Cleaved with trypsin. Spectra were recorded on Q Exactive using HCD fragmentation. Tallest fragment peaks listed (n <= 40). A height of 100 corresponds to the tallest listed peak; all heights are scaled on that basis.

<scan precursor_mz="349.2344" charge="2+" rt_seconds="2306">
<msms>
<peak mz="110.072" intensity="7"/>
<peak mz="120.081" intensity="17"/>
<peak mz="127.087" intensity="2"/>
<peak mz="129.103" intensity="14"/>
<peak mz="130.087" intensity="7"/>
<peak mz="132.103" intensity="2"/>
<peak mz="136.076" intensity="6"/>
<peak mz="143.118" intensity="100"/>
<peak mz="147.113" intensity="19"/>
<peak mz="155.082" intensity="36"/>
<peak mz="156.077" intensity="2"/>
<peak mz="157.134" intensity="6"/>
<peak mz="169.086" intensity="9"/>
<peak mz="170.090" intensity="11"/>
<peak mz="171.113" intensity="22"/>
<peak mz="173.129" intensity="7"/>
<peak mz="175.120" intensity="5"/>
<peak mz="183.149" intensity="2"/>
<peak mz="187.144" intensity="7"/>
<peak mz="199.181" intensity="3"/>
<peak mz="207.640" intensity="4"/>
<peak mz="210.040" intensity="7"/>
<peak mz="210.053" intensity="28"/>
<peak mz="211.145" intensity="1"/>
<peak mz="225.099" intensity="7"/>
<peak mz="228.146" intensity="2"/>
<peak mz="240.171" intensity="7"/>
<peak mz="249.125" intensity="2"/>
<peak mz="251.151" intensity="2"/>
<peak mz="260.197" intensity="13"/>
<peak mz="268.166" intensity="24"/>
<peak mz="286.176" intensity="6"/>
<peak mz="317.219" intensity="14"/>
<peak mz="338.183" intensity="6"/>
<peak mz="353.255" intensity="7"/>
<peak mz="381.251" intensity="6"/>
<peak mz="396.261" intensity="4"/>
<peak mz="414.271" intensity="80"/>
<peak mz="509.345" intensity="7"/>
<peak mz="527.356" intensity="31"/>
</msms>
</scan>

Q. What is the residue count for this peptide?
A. Residues: 7.

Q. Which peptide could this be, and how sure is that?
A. GIIPGIK (confidence 0.95)

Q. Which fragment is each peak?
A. 143.12 a2; 414.27 y4; 155.08 int PG; 527.36 y5; 268.17 int IPG; 171.11 b2; 147.11 y1; 129.10 y1-H2O; 317.22 y3; 260.20 y2; 130.09 y1-NH3; 353.26 a4; 381.25 b4; 396.26 y4-H2O; 207.64 y4++; 183.15 int IP-CO; 127.09 int PG-CO; 211.15 int IP